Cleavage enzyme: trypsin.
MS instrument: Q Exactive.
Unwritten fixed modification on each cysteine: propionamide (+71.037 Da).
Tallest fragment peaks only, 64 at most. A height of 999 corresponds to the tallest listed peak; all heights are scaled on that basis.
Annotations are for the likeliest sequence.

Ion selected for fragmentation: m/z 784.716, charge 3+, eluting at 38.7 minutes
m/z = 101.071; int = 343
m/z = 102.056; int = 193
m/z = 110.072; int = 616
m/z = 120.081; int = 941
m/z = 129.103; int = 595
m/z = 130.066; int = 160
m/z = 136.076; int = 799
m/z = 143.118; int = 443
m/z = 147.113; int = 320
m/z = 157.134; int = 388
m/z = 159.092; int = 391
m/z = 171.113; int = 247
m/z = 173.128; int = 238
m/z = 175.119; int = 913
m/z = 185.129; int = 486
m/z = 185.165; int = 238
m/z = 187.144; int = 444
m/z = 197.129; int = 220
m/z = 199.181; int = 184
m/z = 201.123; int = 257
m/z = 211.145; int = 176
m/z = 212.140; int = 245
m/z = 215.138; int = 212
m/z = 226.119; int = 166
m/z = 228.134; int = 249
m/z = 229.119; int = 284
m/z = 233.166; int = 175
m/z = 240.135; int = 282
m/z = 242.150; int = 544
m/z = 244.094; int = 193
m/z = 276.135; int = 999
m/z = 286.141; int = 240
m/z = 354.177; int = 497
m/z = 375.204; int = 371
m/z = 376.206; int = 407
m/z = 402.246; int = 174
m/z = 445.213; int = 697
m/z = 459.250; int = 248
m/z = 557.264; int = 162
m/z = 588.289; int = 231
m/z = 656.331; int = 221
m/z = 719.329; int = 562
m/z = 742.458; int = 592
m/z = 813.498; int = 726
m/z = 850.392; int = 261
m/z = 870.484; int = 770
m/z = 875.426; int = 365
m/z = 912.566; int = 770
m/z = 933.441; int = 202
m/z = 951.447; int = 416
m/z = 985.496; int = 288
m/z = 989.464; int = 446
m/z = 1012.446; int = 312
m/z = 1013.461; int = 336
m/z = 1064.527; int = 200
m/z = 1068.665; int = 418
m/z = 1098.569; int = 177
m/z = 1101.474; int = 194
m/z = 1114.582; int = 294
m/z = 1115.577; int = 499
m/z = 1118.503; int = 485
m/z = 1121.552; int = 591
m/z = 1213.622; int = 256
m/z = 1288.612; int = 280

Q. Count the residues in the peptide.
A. Residue count: 21.

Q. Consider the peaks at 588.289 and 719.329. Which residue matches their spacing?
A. With a residue mass of 131.040, methionine (M) matches the gap of 131.040.

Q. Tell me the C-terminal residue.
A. R, that is, arginine.

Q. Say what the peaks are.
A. {"175.119": "y1", "459.250": "y3", "588.289": "y4", "719.329": "y5", "875.426": "y7", "989.464": "y8", "1118.503": "y9", "1288.612": "y11", "850.392": "b8", "951.447": "b9", "1064.527": "b10", "1121.552": "b11", "1101.474": "y9-NH3", "933.441": "b9-H2O", "102.056": "imm. E", "110.072": "imm. H", "120.081": "imm. F", "136.076": "imm. Y"}

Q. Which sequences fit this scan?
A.
* KGYATDVDTIGIENGVMEFHR (99%)

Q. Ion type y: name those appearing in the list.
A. y1, y3, y4, y5, y7, y8, y9 and y11.